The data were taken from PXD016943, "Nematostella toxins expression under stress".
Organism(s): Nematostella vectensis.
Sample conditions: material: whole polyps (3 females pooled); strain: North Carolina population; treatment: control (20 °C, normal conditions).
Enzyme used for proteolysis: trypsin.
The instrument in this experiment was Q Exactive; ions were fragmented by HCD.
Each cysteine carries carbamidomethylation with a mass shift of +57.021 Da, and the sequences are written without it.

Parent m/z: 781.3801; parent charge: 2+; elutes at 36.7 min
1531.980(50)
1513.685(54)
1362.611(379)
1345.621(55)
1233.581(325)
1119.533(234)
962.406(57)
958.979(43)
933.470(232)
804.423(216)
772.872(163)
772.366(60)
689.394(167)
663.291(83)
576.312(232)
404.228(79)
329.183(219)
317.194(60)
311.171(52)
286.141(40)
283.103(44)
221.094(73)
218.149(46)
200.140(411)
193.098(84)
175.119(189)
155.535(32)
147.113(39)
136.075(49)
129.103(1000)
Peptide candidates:
* AKENGEEDITASAAR (0.99)
Modifications: none | Molecular formula: C62H104N20O27 | Error: +4.9 ppm | Bonds covered: 10 of 14
Identified fragments:
200.14 → b2
1362.61 → y13
1233.58 → y12
1119.53 → y11
576.31 → y6
933.47 → y9
329.18 → b3
804.42 → y8
175.12 → y1
689.39 → y7
772.87 → parent-NH3 2+
404.23 → y4
317.19 → y3
772.37 → parent-H2O 2+
311.17 → b3-H2O